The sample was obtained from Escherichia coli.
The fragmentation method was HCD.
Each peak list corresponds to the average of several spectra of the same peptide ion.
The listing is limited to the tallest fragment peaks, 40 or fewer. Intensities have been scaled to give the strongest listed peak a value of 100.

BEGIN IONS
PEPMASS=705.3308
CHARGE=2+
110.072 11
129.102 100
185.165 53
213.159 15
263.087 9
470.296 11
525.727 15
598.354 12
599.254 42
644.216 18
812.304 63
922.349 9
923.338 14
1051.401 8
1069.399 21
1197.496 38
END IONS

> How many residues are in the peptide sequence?
Residue count: 12.

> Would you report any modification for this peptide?
No modifications to list.

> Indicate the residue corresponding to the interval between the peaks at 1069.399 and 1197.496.
The match is lysine (K): gap 128.097, residue mass 128.095.

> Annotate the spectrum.
y_7+: 812.304
a_2+: 185.165
y_10++: 599.254
y_10+: 1197.496
y_9+: 1069.399
y_5+: 644.216
b_2+: 213.159
y_8-NH3+: 923.338
b_5+: 598.354
b_4+: 470.296
H immonium: 110.072
y_8-H2O+: 922.349
y_2+: 263.087
y_9-H2O+: 1051.401

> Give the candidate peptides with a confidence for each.
IVKEQPAHDEDE
Confidence in the match: near certain